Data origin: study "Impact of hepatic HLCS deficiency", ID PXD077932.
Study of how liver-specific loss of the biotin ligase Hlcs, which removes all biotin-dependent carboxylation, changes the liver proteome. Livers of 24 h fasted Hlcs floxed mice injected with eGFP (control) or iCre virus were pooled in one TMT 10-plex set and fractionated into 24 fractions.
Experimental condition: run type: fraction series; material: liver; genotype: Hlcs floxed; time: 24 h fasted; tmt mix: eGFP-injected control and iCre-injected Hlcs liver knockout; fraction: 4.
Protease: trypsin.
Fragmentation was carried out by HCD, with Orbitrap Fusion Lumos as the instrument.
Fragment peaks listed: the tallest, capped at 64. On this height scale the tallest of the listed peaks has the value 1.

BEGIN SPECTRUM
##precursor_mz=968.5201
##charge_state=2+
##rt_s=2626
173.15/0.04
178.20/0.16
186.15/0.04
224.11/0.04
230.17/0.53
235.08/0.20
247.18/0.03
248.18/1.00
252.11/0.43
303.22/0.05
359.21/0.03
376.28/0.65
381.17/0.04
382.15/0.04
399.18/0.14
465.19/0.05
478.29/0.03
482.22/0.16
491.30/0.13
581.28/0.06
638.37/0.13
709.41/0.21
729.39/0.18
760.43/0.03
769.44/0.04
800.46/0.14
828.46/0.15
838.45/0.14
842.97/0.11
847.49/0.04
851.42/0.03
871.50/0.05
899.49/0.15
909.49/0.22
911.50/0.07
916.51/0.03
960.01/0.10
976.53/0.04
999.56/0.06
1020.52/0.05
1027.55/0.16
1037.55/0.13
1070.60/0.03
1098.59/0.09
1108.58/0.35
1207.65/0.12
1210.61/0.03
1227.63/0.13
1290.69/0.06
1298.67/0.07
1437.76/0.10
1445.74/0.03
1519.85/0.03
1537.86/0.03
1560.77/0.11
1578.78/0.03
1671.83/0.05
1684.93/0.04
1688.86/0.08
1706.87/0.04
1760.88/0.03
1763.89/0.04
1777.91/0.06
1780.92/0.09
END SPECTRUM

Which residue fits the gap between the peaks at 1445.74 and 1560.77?
The observed gap, 115.03, agrees with the residue mass of aspartate (D), 115.03.

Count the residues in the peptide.
13 residues.

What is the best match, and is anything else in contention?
{"[TMT6plex]-NHFTVAQAEAFDK[TMT6plex]": "99%"}

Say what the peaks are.
376.28,y1
230.17,intact tag
1108.58,y8
909.49,y6
709.41,y4
729.39,b4
1027.55,b7
899.49,b6
828.46,b5
838.45,y5
800.46,a5
638.37,y3
491.30,y2
1227.63,b9
1037.55,y7
1207.65,y9
1560.77,b12
960.01,precursor-17^2
1437.76,y11-18
1098.59,b8
1298.67,b10
999.56,a7
1290.69,y10-18
1020.52,y7-17
871.50,a6
1445.74,b11
1210.61,b9-17
1070.60,a8

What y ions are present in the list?
y1, y2, y3, y4, y5, y6, y7, y8 and y9.

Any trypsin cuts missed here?
No site was missed.